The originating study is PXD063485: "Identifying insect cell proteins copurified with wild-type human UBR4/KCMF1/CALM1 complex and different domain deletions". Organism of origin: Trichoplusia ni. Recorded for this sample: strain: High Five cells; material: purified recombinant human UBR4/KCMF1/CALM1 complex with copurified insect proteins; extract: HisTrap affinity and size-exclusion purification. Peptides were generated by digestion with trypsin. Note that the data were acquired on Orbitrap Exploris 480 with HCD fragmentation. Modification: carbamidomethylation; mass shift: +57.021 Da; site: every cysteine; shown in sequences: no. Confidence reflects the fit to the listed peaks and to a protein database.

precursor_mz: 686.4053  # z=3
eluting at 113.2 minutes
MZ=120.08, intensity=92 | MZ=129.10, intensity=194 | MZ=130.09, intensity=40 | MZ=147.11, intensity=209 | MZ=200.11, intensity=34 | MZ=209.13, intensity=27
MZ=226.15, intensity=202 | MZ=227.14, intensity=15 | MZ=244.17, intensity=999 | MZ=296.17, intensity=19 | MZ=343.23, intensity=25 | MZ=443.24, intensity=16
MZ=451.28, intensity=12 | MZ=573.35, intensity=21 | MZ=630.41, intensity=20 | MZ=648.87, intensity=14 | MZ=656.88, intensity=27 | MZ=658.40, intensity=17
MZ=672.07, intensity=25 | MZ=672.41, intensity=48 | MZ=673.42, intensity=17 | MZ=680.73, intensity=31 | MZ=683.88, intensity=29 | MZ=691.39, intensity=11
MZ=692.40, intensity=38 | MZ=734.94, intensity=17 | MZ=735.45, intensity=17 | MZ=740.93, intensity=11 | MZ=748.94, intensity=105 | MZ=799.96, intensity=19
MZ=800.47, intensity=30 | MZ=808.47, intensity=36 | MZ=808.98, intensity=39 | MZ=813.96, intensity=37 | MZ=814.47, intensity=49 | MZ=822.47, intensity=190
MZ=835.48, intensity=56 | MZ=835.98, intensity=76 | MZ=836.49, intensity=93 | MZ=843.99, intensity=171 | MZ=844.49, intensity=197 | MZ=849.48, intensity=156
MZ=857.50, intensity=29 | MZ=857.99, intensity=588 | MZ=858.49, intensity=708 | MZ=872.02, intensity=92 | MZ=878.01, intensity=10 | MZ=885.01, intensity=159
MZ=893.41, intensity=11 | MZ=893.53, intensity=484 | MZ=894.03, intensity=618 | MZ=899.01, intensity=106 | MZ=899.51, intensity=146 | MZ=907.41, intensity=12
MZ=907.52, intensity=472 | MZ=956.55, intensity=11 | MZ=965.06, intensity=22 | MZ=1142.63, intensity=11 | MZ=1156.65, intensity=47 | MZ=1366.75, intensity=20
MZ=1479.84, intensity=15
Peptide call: (+43.01)-RLFLVQLQDRALFAVPK [0.45]
Precursor neutral mass: 2056.194 Da
Peaks accounted for: 120.08 imm(F), 129.10 y1-H2O, 130.09 y1-NH3, 147.11 y1, 200.11 b1, 226.15 y2-H2O, 227.14 y2-NH3, 244.17 y2, 296.17 b2-NH3, 343.23 y3, 443.24 b3-NH3, 451.28 y8²⁺, 573.35 b4, 656.88 b10²⁺, 680.73 precursor-NH3³⁺, 683.88 b11-NH3²⁺, 692.40 b11²⁺, 748.94 b12²⁺, 800.47 b6, 813.96 b13-NH3²⁺, 814.47 b13-NH3²⁺ isotope, 822.47 b13²⁺, 849.48 b14-NH3²⁺, 857.99 b14²⁺, 858.49 b14²⁺ isotope, 899.01 b15-NH3²⁺, 899.51 b15-NH3²⁺ isotope, 907.52 b15²⁺, 1156.65 b9, 1366.75 b11-NH3, 1479.84 b12-NH3